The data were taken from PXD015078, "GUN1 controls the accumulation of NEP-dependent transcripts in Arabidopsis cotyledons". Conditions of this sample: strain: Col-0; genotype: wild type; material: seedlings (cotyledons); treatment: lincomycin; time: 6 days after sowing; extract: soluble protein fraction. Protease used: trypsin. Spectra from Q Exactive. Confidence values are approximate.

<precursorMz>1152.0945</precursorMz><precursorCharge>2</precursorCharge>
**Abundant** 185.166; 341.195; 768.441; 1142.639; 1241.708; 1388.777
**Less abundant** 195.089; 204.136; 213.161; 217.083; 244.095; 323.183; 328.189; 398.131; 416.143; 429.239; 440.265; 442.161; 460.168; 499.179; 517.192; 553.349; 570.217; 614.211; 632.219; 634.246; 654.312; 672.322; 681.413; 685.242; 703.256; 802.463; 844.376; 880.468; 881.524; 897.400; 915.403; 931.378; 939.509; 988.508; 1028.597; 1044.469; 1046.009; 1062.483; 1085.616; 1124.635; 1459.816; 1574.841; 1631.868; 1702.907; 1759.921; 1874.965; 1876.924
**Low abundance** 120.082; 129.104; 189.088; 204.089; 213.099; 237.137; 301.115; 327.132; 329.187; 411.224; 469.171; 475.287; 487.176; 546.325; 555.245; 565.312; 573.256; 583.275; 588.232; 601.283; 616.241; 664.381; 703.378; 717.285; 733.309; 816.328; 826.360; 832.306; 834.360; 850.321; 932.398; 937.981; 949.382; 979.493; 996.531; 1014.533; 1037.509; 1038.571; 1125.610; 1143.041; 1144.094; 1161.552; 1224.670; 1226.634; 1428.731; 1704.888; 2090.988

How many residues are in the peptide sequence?
23 amino acid residues.

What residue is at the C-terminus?
K (lysine).

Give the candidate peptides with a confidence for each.
LVDTN[Deamidated]GAGDAFVGGFLSQLVHGK
ID confidence: 0.99

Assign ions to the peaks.
120.082 [immonium F] | 129.104 [y(1)-H2O] | 185.166 [a(2)] | 189.088 [internal-DT-CO] | 195.089 [internal-HG] | 204.136 [y(2)] | 213.161 [b(2)] | 217.083 [internal-DT] | 237.137 [internal-VH] | 244.095 [internal-N[Deamidated]GA] | 301.115 [internal-N[Deamidated]GAG] | 323.183 [y(3)-H2O] | 328.189 [b(3)] | 329.187 [internal-LSQ] | 341.195 [y(3)] | 411.224 [b(4)-H2O] | 429.239 [b(4)] | 440.265 [y(4)] | 553.349 [y(5)] | 583.275 [b(6)-H2O] | 601.283 [b(6)] | 654.312 [b(7)-H2O] | 664.381 [y(6)-NH3] | 672.322 [b(7)] | 681.413 [y(6)] | 768.441 [y(7)] | 826.360 [b(9)-H2O] | 844.376 [b(9)] | 880.468 [y(18)(2+)] | 881.524 [y(8)] | 897.400 [b(10)-H2O] | 915.403 [b(10)] | 937.981 [y(19)(2+)] | 979.493 [y(20)-H2O(2+)] | 988.508 [y(20)(2+)] | 1028.597 [y(9)] | 1037.509 [y(21)-NH3(2+)] | 1044.469 [b(11)-H2O] | 1046.009 [y(21)(2+)] | 1062.483 [b(11)] | 1085.616 [y(10)] | 1124.635 [y(11)-H2O] | 1125.610 [y(11)-NH3] | 1142.639 [y(11)] | 1161.552 [b(12)] | 1224.670 [y(12)-NH3] | 1241.708 [y(12)] | 1388.777 [y(13)] | 1459.816 [y(14)] | 1574.841 [y(15)] | 1631.868 [y(16)] | 1702.907 [y(17)] | 1759.921 [y(18)] | 1874.965 [y(19)]

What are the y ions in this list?
y2, y3, y4, y5, y6, y7, y8, y9, y10, y11, y12, y13, y14, y15, y16, y17, y18, y19, y20 and y21.

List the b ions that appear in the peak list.
b2, b3, b4, b6, b7, b9, b10, b11 and b12.

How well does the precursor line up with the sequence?
The mass error is +6.5 ppm, as the calculated m/z is 1152.0870.

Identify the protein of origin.
Adenosine kinase 1 (ADK1, Q9SF85), residues 291 to 313; it is shared, with other genes numbering 2.